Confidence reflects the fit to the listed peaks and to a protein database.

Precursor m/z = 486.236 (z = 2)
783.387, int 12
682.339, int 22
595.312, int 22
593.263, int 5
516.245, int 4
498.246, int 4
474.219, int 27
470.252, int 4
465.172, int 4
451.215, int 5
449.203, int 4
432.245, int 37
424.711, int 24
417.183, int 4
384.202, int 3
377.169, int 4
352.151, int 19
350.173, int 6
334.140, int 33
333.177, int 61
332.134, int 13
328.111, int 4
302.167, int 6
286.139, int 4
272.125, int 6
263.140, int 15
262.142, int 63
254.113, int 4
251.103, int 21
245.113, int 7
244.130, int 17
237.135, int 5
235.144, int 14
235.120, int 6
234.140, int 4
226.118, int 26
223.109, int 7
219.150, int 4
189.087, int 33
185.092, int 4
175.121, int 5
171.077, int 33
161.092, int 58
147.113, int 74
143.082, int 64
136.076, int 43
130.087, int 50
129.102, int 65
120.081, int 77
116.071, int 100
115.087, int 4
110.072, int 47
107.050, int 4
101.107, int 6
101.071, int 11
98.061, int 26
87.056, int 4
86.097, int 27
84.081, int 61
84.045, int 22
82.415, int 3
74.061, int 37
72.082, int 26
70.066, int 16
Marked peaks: 147.113: y1 | 129.102: y1-18 | 262.142: y2 | 84.081: immonium K-17 | 333.177: y3 | 161.092: a2 | 130.087: y1-17 | 136.076: immonium Y | 432.245: y4 | 74.061: immonium T | 171.077: b2-18 | 189.087: b2 | 334.140: int TSY-18 | 72.082: immonium V | 682.339: y6 | 595.312: y5 | 352.151: int TSY | 244.130: y2-18 | 783.387: y7 | 245.113: y2-17 | 101.107: immonium K | 272.125: b3-18 | 350.173: int SYV | 377.169: b4 | 449.203: int YVAD | 286.139: int VAD
Best candidate: STTSYVADK [99%]
PTMs: none; Monoisotopic mass: 970.4607 Da; Share of listed intensity explained: 56%; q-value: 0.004; Protein match: AT3g15280/K7L4_8 (At3g15280, Q9LDN8); Protein positions: 54-62; Protein's organism: Arabidopsis thaliana; Observed mass: 970.457 Da

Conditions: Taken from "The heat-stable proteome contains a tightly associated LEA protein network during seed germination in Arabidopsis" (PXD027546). Sample organism: Arabidopsis thaliana. Experimental condition: strain: Col-0; genotype: wild type; extract: heat-stable protein fraction. Proteins were cut into peptides with trypsin. Precursors were fragmented using HCD; instrument: Q Exactive HF.